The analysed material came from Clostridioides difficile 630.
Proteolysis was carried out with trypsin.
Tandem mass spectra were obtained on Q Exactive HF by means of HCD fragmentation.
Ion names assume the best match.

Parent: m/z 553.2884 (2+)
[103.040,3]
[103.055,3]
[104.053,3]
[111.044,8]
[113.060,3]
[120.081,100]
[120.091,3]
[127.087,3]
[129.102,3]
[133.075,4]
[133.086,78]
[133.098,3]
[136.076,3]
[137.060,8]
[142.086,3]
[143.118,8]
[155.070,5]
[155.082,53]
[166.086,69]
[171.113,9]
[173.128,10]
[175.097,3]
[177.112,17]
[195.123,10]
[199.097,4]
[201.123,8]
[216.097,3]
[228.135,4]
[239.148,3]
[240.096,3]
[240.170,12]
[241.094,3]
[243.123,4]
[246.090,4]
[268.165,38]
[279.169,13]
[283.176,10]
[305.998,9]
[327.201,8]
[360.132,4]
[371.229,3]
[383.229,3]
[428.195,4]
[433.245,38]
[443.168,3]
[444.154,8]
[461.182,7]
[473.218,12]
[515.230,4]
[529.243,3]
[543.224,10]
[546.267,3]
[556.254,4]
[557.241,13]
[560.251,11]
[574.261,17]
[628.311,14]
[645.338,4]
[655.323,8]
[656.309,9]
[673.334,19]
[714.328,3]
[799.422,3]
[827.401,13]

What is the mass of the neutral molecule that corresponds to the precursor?
The neutral mass is 1104.562 Da, from (m/z − 1.00728) × 2.

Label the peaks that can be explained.
y1+ +F = 166.086, y2+ +L = 279.169, y4+ +PG = 433.245, b2+ +VT = 201.123, b6+ = 560.251, b7+ +I = 673.334, b9+ +PG = 827.401, b5-H2O+ = 428.195, b6-NH3+ = 543.224, b7-H2O+ = 655.323, b7-NH3+ = 656.309, a2+ = 173.128, a7+ = 645.338, int. PG-CO = 127.087, int. GL-CO = 143.118, int. PG = 155.082, int. GL = 171.113, int. TGG = 216.097, int. NI = 228.135, int. MN = 246.090, int. IPG = 268.165, int. GGMN = 360.132, immonium M = 104.053, immonium F = 120.081

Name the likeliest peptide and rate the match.
- VTGGMNIPGLF	0.99